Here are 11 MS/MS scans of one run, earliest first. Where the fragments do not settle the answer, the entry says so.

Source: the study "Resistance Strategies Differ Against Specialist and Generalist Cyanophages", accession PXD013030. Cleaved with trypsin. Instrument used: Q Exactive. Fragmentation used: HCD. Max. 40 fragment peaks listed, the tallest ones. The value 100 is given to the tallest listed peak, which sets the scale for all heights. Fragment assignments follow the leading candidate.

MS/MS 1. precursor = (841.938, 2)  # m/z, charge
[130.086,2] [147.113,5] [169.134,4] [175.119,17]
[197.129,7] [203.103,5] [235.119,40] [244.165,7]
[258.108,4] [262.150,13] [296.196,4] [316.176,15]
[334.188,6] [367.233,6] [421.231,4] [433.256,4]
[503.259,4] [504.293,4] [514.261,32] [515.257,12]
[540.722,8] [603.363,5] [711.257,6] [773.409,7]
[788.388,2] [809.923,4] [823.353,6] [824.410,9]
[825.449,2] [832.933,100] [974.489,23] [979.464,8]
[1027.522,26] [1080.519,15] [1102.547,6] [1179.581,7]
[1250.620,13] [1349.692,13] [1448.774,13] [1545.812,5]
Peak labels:
147.113 y1
979.464 y11
1080.519 y12
1179.581 y13
1250.620 y14
1349.692 y15
1545.812 y17
773.409 y17(2+)
235.119 b2
334.188 b3
433.256 b4
504.293 b5
603.363 b6
130.086 y1-NH3
316.176 b3-H2O
832.933 precursor-H2O(2+)
169.134 int. PV-CO
197.129 int. PV
296.196 int. PVV
367.233 int. PVVA
Ranking:
  HPVVAVTGSSGAGTS[Formyl]TVK 0.10
  HPVVAVTGSSGAGT[Formyl]STVK 0.05
  HPVVAVTGSSGAGTST[Formyl]VK 0.05
  HPVVAVTGS[Formyl]SGAGTSTVK 0.05
The doubt is over which residue is modified.

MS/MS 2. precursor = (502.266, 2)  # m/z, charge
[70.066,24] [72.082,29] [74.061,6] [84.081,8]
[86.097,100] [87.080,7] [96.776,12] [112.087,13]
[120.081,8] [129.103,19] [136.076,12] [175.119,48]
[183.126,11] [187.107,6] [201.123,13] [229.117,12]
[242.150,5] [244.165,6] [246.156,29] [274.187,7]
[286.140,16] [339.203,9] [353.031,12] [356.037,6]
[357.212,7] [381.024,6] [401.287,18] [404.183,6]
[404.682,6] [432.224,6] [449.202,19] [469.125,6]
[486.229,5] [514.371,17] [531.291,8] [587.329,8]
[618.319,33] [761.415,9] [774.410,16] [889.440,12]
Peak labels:
175.119 y1
246.156 y2
432.224 y4
531.291 y5
618.319 y6
774.410 y8
889.440 y9
229.117 b2
286.140 b3
201.123 a2
187.107 int. VS
357.212 int. VSVA
72.082 Imm-V
86.097 Imm-L/I
112.087 Imm-R-NH3
Ranking:
  IDGVSVADAR picked at isotope +1 0.99
PTMs: none; Molecular formula: C41H71N13O16

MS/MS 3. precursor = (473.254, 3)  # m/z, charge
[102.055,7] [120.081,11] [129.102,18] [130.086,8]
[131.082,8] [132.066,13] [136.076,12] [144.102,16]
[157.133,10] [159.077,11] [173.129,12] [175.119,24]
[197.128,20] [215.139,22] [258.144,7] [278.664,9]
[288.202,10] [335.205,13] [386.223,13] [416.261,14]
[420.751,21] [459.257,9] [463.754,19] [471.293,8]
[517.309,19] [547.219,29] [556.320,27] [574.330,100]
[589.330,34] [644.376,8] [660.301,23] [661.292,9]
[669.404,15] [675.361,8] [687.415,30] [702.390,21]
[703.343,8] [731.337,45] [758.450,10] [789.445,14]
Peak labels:
175.119 y1
288.202 y2
416.261 y3
517.309 y4
574.330 y5
687.415 y6
758.450 y7
258.144 b2
547.219 b4
660.301 b5
731.337 b6
556.320 y5-H2O
278.664 y5-H2O(2+)
669.404 y6-H2O
335.205 y6-H2O(2+)
703.343 a6
131.082 int. GT-CO
159.077 int. GT
102.055 Imm-E
Ranking:
  KEQ[Deamidated]C[Carbamidomethyl]LALGTQLR 0.99
PTMs: deamidation on Q3 and carbamidomethylation on C4; Molecular formula: C59H104N18O20S

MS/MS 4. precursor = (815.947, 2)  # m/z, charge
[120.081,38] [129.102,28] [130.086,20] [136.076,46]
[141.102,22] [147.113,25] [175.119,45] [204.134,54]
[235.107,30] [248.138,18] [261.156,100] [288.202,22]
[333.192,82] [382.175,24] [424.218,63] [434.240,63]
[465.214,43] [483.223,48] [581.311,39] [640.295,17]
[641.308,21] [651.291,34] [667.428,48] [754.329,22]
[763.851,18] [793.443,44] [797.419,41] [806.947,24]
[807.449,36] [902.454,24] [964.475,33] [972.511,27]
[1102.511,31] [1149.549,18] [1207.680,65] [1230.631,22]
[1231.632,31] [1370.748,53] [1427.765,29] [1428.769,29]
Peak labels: no assignments
Ranking: no peptide assigned

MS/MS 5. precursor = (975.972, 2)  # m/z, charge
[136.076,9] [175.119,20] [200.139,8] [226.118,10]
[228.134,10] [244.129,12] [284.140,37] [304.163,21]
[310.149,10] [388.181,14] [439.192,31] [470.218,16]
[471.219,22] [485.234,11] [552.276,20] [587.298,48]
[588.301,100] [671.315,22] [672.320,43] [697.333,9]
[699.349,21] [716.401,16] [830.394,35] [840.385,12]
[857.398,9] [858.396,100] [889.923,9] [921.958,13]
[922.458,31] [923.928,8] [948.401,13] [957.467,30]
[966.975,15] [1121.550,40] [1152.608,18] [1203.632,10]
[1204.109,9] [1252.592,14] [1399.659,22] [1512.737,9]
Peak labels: no assignments
Ranking: no confident match

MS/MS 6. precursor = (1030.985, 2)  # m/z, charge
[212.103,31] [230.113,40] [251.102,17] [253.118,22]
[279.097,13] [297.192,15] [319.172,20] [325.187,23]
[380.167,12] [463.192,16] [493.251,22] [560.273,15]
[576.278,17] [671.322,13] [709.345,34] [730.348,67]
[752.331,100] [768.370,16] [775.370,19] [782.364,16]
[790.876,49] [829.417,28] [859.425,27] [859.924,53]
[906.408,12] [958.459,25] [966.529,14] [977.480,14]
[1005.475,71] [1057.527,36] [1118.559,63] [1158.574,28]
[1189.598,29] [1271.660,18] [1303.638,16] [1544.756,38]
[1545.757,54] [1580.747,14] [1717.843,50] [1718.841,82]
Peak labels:
253.118 y2
380.167 b4
493.251 b5
752.331 b8
906.408 b10
1005.475 b11
1118.559 b12
1189.598 b13
1303.638 b14
709.345 b15(2+)
1580.747 b16
790.876 b16(2+)
782.364 b16-NH3(2+)
977.480 a11
463.192 int. ANNY
Ranking:
  ANHGISGDPGVIANNYIDYA 0.99
PTMs: none; Molecular formula: C90H133N25O31

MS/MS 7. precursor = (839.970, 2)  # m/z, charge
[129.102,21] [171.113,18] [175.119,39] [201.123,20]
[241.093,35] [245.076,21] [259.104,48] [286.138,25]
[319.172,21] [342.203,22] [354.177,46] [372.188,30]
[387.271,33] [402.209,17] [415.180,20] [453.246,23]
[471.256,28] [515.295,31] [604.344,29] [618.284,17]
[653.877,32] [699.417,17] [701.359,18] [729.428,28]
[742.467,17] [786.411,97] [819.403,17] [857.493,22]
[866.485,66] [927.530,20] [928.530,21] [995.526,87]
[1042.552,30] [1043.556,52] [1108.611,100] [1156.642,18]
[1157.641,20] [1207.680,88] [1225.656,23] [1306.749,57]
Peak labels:
175.119 y1
387.271 y3
729.428 y6
866.485 y7
995.526 y8
1108.611 y9
1207.680 y10
604.344 y10(2+)
1306.749 y11
653.877 y11(2+)
259.104 b3
372.188 b4
471.256 b5
241.093 b3-H2O
354.177 b4-H2O
453.246 b5-H2O
201.123 int. SL
342.203 int. VIE
Ranking:
  GNSLVVIEHNLDVIR picked at isotope +1 0.75

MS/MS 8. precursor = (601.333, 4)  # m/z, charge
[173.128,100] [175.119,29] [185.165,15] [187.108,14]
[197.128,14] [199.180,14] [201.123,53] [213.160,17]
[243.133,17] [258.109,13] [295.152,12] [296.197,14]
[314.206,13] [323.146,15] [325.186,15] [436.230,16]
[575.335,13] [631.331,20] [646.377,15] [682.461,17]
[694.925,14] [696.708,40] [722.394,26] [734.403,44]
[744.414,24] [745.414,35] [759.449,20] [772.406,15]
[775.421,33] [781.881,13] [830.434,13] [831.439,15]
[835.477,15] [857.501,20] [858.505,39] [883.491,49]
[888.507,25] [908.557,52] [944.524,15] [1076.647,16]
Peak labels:
175.119 y1
722.394 y7
835.477 y8
883.491 y17(2+)
696.708 y21(3+)
734.403 y22(3+)
201.123 b2
314.206 b3
296.197 b3-H2O
173.128 a2
323.146 int. GAGH
Ranking:
  SLIGAGHPILQAAAEHLFSAGGKR picked at isotope +1 0.90
PTMs: none; Molecular formula: C107H173N33O30

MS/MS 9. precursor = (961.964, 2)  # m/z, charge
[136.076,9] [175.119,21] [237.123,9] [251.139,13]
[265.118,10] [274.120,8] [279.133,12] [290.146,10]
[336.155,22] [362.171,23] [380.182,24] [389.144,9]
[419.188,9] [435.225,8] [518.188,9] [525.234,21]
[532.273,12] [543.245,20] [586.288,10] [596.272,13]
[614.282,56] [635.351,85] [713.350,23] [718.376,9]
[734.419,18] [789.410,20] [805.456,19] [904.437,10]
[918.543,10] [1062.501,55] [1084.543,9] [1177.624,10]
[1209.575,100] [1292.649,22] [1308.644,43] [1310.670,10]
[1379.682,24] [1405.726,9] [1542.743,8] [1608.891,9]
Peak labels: no assignments
Ranking: no confident match

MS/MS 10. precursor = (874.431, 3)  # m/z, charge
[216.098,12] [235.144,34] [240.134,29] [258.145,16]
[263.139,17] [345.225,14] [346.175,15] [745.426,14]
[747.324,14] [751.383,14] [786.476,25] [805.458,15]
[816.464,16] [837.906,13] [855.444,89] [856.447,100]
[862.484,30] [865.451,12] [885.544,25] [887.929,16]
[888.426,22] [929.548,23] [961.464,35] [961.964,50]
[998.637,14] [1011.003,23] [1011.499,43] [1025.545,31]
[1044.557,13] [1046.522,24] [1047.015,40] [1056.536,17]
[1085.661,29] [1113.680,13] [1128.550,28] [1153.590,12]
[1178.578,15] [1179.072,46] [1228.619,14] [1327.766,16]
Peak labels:
345.225 y3
837.906 y15(2+)
888.426 y16(2+)
961.964 y17(2+)
1011.499 y18(2+)
1047.015 y19(2+)
1128.550 y20(2+)
1179.072 y21(2+)
1228.619 y22(2+)
263.139 b2
346.175 b3-H2O
235.144 a2
240.134 int. ASV-H2O
258.145 int. ASV
Ranking:
  YVTYAVFTGDASVLEDRC[Carbamidomethyl]LNGLR picked at isotope +2 0.90
PTMs: carbamidomethylation on C18; Molecular formula: C115H179N31O37S

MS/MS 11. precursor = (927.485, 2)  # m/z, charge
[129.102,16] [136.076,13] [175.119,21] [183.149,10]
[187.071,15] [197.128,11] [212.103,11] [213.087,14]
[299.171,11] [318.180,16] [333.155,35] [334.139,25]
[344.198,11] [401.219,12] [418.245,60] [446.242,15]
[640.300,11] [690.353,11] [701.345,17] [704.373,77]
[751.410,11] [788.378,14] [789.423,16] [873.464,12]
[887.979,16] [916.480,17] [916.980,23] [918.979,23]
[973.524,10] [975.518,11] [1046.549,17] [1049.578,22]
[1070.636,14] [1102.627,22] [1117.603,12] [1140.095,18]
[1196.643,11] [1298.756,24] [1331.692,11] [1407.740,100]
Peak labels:
751.410 y6
1049.578 y9
1196.643 y10
1407.740 y12
704.373 y12(2+)
789.423 y14(2+)
333.155 b4
446.242 b5
129.102 y1-H2O
975.518 y8-NH3
418.245 a5
299.171 int. GQL
318.180 int. FGL
Ranking:
  AGFGLPNFGQLTEAFRK picked at isotope +1 0.90
PTMs: none; Molecular formula: C86H129N23O23